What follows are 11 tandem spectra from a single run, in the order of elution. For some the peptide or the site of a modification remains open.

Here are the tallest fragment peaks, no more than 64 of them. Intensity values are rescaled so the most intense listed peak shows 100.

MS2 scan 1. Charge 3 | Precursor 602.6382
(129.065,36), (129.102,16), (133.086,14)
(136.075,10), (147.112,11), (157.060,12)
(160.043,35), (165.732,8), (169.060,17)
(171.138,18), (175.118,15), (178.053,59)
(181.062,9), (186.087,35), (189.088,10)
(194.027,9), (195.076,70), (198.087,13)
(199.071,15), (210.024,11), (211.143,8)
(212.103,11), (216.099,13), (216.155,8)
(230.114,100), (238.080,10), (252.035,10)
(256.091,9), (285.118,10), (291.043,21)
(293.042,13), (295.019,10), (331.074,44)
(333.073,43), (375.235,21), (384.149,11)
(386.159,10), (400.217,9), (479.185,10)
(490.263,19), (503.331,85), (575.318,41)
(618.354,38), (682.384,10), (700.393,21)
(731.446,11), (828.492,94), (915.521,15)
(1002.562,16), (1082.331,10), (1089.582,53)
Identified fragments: 147.112 = y1 +K, 503.331 = y4 +SLR, 618.354 = y5 +D, 731.446 = y6 +L, 828.492 = y7 +P, 915.521 = y8 +S, 1002.562 = y9 +S, 1089.582 = y10 +S, 230.114 = b2 +TQ, 129.102 = y1-H2O, 212.103 = b2-H2O, 682.384 = internal-PLDSLR
Call: TQSSQGQSSSPLDSLRK
Conf.: very strong, 99%
Also possible: none

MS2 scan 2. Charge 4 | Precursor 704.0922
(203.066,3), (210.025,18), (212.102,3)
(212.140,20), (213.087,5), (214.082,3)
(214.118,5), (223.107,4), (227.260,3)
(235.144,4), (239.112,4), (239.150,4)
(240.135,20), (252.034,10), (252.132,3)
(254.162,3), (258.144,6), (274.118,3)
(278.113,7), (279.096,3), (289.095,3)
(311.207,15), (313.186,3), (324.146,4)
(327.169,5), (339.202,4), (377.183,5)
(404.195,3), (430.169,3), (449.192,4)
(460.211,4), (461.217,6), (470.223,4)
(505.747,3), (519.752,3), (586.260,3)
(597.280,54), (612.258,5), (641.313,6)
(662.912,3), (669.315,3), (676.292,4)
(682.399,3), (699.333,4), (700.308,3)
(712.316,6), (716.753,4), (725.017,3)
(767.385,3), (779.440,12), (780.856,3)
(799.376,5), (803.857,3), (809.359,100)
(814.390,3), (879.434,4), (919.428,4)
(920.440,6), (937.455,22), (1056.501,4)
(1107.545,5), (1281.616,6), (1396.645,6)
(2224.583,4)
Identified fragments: 597.280 = y4, 712.316 = y5 +D, 809.359 = y6 +P, 937.455 = y7 +K, 1107.545 = y9 +GL, 1281.616 = y11 +SS, 641.313 = y11++, 1396.645 = y12 +D, 879.434 = y15++ +VVY, 258.144 = b3 +VGT, 1056.501 = b10, 919.428 = y7-H2O, 920.440 = y7-NH3, 240.135 = b3-H2O, 339.202 = b4-H2O, 519.752 = b10-H2O++, 203.066 = internal-DS, 213.087 = internal-PD, 214.118 = internal-NV, 239.112 = internal-TH, 278.113 = internal-YN, 279.096 = internal-YD, 313.186 = internal-NVV, 377.183 = internal-YNV
Call: VGTVSPTHYNVVYDSSGLKPDYMQR
Conf.: strong, 90%
Also possible: none

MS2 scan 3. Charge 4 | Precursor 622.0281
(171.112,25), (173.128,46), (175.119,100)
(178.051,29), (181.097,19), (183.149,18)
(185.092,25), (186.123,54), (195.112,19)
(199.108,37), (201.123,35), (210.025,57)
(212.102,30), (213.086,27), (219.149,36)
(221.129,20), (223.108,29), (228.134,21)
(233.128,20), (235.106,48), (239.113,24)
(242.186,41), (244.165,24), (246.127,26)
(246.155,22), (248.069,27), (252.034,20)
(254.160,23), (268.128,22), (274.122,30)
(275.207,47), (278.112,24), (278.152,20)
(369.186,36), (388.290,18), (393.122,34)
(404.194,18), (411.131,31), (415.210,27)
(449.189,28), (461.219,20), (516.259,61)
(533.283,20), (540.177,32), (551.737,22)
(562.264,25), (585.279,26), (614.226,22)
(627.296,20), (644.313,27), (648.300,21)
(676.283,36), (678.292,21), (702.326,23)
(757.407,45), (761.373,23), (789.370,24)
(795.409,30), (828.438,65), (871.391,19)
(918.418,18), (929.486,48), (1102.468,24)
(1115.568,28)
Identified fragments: 278.152 = y2 +MK, 415.210 = y3 +H, 516.259 = y4 +T, 644.313 = y5 +Q, 757.407 = y6 +L, 828.438 = y7 +A, 929.486 = y8 +T, 1115.568 = y9 +W, 248.069 = b2 +C[+57.0215]S, 411.131 = b3 +Y, 540.177 = b4 +E, 627.296 = y5-NH3, 393.122 = b3-H2O
Call: C[+57.0215]SYEGC[+57.0215]QTVSPTWTALQTHMK
Conf.: very strong, 99%
Also possible: none

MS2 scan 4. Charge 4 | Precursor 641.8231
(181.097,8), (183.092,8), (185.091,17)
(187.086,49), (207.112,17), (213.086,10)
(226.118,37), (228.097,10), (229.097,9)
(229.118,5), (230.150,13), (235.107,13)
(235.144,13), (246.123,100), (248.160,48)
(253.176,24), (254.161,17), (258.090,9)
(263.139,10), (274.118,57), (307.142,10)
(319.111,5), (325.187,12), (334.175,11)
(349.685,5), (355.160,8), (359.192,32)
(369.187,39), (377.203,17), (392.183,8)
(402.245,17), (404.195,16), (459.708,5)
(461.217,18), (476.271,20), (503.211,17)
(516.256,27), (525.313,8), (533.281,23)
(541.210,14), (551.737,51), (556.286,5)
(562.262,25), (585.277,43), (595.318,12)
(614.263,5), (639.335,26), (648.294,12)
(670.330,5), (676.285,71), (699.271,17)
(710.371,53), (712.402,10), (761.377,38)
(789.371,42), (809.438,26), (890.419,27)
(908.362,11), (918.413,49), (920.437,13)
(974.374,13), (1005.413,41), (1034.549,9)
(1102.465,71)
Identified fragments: 248.160 = y2 +TK, 377.203 = y3 +E, 476.271 = y4 +V, 639.335 = y5 +Y, 710.371 = y6 +A, 809.438 = y7 +V, 1034.549 = y9 +PQ, 274.118 = b2 +SW, 230.150 = y2-H2O, 359.192 = y3-H2O, 246.123 = a2, 325.187 = internal-PQV, 334.175 = internal-VAY, 392.183 = internal-YVE
Call: SWASLFHNSKPSSTPQVAYVETK
Conf.: strong, 90%
Also possible: none

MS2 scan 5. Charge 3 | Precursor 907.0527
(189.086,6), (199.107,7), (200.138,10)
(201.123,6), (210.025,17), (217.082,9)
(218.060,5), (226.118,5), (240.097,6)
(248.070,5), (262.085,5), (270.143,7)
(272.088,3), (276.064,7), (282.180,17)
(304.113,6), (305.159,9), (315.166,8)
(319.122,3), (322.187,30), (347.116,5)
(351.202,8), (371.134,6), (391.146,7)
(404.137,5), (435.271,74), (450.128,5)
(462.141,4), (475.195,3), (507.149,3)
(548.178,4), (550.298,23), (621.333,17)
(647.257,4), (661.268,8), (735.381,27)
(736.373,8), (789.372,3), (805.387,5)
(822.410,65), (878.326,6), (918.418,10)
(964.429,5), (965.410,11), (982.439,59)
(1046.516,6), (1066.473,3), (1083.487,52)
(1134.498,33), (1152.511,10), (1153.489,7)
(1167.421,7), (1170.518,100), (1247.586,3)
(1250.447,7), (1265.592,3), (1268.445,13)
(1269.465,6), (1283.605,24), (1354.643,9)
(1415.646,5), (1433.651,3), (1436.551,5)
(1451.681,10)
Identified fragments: 322.187 = y2 +FR, 435.271 = y3 +I, 550.298 = y4 +D, 621.333 = y5 +A, 735.381 = y6 +N, 822.410 = y7 +S, 982.439 = y8 +C[+57.0215], 1083.487 = y9 +T, 1170.518 = y10 +S, 1283.605 = y11 +L, 1354.643 = y12 +A, 1451.681 = y13 +P, 200.138 = b2 +AK, 315.166 = b3 +D, 475.195 = b4 +C[+57.0215], 661.268 = b5 +W, 878.326 = b7 +GC[+57.0215], 1167.421 = b10 +SSD, 1436.551 = b13 +TPA, 305.159 = y2-NH3, 805.387 = y7-NH3, 964.429 = y8-H2O, 965.410 = y8-NH3, 1152.511 = y10-H2O, 1153.489 = y10-NH3, 1265.592 = y11-H2O, 1250.447 = b11-H2O, 189.086 = internal-ST, 199.107 = internal-TP, 201.123 = internal-LS, 217.082 = internal-DT, 218.060 = internal-GC[+57.0215], 248.070 = internal-C[+57.0215]S, 262.085 = internal-TC[+57.0215], 270.143 = internal-TPA, 276.064 = internal-DC[+57.0215], 282.180 = internal-PAL, 304.113 = internal-SDT, 319.122 = internal-C[+57.0215]W-CO, 347.116 = internal-C[+57.0215]W, 391.146 = internal-SSDT, 404.137 = internal-C[+57.0215]WG, 450.128 = internal-C[+57.0215]SSD, 462.141 = internal-DC[+57.0215]W
Call: AKDC[+57.0215]WGC[+57.0215]SSDTPALSTC[+57.0215]SNADIFR
Conf.: very strong, 99%
Also possible: none

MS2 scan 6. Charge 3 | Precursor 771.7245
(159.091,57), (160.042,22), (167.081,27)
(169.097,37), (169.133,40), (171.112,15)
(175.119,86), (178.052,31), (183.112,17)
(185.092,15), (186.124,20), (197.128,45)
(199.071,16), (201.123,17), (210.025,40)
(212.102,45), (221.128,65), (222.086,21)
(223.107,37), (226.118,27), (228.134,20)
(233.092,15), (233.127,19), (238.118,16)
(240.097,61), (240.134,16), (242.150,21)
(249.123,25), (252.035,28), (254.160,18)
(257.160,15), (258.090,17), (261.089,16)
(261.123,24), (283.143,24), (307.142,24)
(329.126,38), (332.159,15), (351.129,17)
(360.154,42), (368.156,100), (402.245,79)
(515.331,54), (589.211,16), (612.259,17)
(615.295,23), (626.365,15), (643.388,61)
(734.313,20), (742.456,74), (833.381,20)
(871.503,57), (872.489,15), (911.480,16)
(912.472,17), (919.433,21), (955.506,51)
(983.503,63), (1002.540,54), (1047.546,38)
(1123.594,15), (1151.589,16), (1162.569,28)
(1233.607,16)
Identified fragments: 175.119 = y1 +R, 402.245 = y4 +GAV, 515.331 = y5 +I, 643.388 = y6 +Q, 742.456 = y7 +V, 871.503 = y8 +E, 1002.540 = y9 +M, 1162.569 = y10 +C[+57.0215], 1233.607 = y11 +A, 615.295 = b6, 912.472 = b9 +PVT, 983.503 = b10 +A, 1151.589 = b12 +PA, 257.160 = y2-NH3, 626.365 = y6-NH3, 955.506 = a10, 1123.594 = a12, 228.134 = internal-GAV, 240.134 = internal-APA, 242.150 = internal-IGA, 329.126 = internal-PAC[+57.0215], 589.211 = internal-PAC[+57.0215]ME, 159.091 = imm. W
Call: GSAWGRPVTAPAC[+57.0215]MEVQIGAVR
Conf.: very strong, 99%
Also possible: none

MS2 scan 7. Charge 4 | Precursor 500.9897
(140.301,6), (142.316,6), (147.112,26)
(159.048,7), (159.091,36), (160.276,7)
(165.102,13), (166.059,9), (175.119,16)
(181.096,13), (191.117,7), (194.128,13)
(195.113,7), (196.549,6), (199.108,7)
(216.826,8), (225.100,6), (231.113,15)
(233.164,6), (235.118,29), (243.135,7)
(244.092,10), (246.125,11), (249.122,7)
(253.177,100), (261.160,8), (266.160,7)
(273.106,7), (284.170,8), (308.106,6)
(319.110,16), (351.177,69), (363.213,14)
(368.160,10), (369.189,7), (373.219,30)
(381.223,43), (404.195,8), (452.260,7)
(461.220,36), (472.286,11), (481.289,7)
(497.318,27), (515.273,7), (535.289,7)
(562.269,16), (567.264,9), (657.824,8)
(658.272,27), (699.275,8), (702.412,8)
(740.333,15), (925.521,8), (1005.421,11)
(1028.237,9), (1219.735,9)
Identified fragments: 147.112 = y1 +K, 284.170 = y2 +H, 381.223 = y3 +P, 191.117 = y3++, 452.260 = y4 +A, 702.412 = y6 +IH, 535.289 = y9++ +FGY, 266.160 = y2-H2O, 363.213 = y3-H2O, 159.091 = imm. W
Call: WMQDEIEFGYIHAPHK
Conf.: weak, 45%
Also possible: WMQDELEFGYIHAPHK (weak, 45%)
These differ only by I and L, which have the same mass.

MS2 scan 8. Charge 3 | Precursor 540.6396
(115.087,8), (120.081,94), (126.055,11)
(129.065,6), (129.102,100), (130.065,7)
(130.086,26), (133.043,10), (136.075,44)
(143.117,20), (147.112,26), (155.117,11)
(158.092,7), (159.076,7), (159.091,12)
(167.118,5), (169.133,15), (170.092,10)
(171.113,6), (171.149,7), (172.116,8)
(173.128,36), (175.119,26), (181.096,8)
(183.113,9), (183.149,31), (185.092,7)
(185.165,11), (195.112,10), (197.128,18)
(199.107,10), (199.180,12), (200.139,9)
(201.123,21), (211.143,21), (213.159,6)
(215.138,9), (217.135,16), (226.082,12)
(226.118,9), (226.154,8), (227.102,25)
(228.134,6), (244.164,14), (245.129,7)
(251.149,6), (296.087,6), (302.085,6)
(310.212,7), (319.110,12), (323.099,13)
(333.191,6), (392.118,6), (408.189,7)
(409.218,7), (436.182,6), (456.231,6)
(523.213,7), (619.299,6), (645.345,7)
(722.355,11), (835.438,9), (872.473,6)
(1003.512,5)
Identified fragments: 175.119 = y1 +R, 409.218 = y3 +SF, 645.345 = y5 +HV, 872.473 = y7 +VQ, 1003.512 = y8 +M, 211.143 = b2 +IP, 158.092 = y1-NH3, 183.149 = a2, 310.212 = internal-PVI, 120.081 = imm. F
Call: IPPPVIMVQHVSFR
Conf.: strong, 90%
Also possible: none

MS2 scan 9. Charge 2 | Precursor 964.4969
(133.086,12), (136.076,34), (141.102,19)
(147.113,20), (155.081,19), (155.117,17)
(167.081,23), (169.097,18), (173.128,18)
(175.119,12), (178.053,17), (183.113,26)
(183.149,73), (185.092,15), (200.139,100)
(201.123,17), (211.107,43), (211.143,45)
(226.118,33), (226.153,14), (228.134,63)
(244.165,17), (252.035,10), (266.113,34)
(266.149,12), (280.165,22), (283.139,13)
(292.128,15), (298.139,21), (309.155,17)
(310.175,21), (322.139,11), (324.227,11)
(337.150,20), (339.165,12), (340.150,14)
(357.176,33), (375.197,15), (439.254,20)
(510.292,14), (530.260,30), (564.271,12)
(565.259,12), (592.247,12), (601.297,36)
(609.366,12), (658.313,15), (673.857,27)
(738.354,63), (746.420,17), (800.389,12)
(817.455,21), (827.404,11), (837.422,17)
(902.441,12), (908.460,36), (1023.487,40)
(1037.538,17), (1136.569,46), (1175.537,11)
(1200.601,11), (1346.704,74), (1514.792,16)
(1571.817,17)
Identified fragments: 147.113 = y1 +K, 310.175 = y2 +Y, 530.260 = y4 +GY, 601.297 = y5 +A, 738.354 = y6 +H, 837.422 = y7 +V, 908.460 = y8 +A, 1023.487 = y9 +D, 1136.569 = y10 +I, 1346.704 = y12 +PI, 673.857 = y12++, 1514.792 = y14 +PA, 1571.817 = y15 +G, 228.134 = b2 +NL, 357.176 = b3 +E, 211.107 = b2-NH3, 339.165 = b3-H2O, 340.150 = b3-NH3, 564.271 = b6-H2O, 565.259 = b6-NH3, 200.139 = a2, 141.102 = internal-PA-CO, 155.081 = internal-GP, 169.097 = internal-PA, 183.149 = internal-PI-CO, 211.143 = internal-PI, 226.118 = internal-GPA, 266.149 = internal-PAP, 292.128 = internal-AGY, 324.227 = internal-PII, 439.254 = internal-PIID, 510.292 = internal-PIIDA, 136.076 = imm. Y
Call: NLEGPAPIIDAVHAGYYK
Conf.: very strong, 99%
Also possible: none

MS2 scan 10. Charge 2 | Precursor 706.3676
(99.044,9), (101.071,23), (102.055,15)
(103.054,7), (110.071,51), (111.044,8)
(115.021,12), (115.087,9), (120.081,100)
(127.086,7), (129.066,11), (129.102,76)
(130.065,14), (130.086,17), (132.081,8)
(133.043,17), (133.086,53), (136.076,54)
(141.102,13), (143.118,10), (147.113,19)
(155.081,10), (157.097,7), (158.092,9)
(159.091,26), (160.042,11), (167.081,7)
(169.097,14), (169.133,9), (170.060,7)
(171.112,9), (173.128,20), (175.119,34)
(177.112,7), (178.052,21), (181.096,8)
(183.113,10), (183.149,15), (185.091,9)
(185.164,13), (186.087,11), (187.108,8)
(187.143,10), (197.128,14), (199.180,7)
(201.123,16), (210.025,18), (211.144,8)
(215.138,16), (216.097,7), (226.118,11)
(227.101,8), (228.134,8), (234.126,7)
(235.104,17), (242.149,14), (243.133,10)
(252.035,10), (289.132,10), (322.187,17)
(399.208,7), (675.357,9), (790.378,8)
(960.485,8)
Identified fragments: 175.119 = y1 +R, 399.208 = y3 +HS, 675.357 = y5 +YL, 790.378 = y6 +D, 960.485 = y8 +GL, 158.092 = y1-NH3, 183.113 = a2, 101.071 = imm. Q, 110.071 = imm. H, 136.076 = imm. Y
Call: [-17.0265]-QVLQGLDYLHSR
Conf.: moderate, 70%
Also possible: none

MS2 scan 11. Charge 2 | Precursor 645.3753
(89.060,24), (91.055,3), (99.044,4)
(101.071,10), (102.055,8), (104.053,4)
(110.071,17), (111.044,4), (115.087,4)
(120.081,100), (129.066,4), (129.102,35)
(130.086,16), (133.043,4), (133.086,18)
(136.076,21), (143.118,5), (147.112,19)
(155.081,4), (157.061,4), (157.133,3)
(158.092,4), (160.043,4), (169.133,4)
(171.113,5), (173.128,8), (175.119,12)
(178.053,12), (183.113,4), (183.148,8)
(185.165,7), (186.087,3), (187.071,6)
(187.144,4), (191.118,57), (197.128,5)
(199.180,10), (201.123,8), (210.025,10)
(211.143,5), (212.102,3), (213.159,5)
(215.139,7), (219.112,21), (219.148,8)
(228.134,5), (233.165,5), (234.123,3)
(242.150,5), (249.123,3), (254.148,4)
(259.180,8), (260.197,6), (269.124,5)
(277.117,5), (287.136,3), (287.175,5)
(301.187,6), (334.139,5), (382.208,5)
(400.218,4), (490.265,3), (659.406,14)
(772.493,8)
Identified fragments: 147.112 = y1 +K, 260.197 = y2 +I, 659.406 = y6, 772.493 = y7 +L, 219.112 = b2 +AF, 129.102 = y1-H2O, 130.086 = y1-NH3, 191.118 = a2, 269.124 = internal-GQT-H2O, 287.136 = internal-GQT, 334.139 = internal-FEG, 400.218 = internal-LGQT, 101.071 = imm. Q, 102.055 = imm. E, 120.081 = imm. F
Call: AFEGLLGQTLIK
Conf.: strong, 90%
Also possible: none

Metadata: Sample source (organism): Xenopus laevis. The study isolates L-bodies, RNA-protein condensates involved in RNA localization in Xenopus oocytes, and characterizes their proteome. Cross-linked stage II oocyte lysate was separated by size-exclusion chromatography, and void-volume fraction pools were immunoprecipitated with antibodies against an hnRNP protein or Staufen, or with control IgG, for LC-MS/MS. Formaldehyde cross-linked oocyte lysate, Sephacryl S400 size-exclusion, immunoprecipitation of void fractions, tryptic digestion, C18 Sep-Pak desalting; 90 min reversed-phase C18 gradient on Agilent 1200 HPLC with Q Exactive Plus. Digested with trypsin.